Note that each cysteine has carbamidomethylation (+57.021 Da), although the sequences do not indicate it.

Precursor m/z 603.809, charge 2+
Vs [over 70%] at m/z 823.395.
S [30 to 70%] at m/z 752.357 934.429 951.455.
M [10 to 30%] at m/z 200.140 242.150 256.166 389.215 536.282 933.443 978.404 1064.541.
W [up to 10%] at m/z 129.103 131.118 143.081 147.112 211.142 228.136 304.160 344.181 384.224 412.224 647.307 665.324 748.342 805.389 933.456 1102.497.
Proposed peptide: AAIQASEFGGQK
Conf.: 0.99
Runners-up: -
PTMs: none
Chemical formula: C52H83N15O18
Explained intensity: 83%
Bond coverage: 8 of 11
Observed mass: 1205.603 Da
Stretches of unproven order: G9-Q11
What each peak is: [(147.11, "y(1)"), (389.22, "y(4)"), (536.28, "y(5)"), (665.32, "y(6)"), (752.36, "y(7)"), (823.40, "y(8)"), (951.46, "y(9)"), (1064.54, "y(10)"), (143.08, "b(2)"), (256.17, "b(3)"), (384.22, "b(4)"), (129.10, "y(1)-H2O"), (805.39, "y(8)-H2O"), (933.44, "y(9)-H2O"), (934.43, "y(9)-NH3"), (242.15, "int(IQ)")]

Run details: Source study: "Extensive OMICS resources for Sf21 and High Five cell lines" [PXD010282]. The study's record names Spodoptera frugiperda and Trichoplusia ni. Digestion enzyme: trypsin. Fragment m/z values are singly charged equivalents where a charge could be assigned, and as recorded otherwise.